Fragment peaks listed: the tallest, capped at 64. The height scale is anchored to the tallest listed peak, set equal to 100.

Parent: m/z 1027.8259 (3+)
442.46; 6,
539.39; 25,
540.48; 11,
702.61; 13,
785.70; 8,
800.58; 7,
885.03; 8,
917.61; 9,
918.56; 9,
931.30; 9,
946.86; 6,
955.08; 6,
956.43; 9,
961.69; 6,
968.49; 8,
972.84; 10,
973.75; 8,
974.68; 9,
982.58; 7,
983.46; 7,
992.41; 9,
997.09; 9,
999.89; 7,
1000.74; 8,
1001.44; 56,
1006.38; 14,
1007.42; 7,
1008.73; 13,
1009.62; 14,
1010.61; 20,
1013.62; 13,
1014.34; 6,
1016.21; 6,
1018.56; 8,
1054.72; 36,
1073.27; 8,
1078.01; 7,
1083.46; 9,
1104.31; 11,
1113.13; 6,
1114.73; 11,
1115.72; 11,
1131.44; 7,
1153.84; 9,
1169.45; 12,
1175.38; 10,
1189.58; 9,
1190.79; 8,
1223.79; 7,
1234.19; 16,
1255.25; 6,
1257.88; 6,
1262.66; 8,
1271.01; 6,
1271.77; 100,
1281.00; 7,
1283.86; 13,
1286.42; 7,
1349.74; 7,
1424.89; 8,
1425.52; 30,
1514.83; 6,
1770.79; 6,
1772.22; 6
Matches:
1. SGDAAIVEMVPGK[Carbamyl]PM[Oxidation]C[Carbamidomethyl]VESFSQYPPLGR - 0.15
2. SGDAAIVEMVP[Oxidation]GK[Carbamyl]PMC[Carbamidomethyl]VESFSQYPPLGR - 0.10
3. something else - 0.75
Labelled peaks, assuming the first: y(4)+ 442.46; y(5)+ 539.39; y(5)+ M+1 540.48; y(6)+ 702.61; y(8)+ 917.61; b(19)-H2O++ 1000.74; y(17)++ 1006.38; b(19)++ 1009.62; y(18)++ 1054.72; b(20)++ 1083.46; y(11)-H2O+ 1262.66; b(23)++ 1271.77; b(26)++ 1425.52

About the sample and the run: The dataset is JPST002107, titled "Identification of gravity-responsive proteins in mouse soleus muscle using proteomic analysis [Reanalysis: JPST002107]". Sample organism: Mus musculus. The digestion used trypsin. Spectra were acquired by CID fragmentation; the instrument was LTQ Orbitrap Elite. Low-resolution MS/MS; allow 0.5 m/z on fragment masses.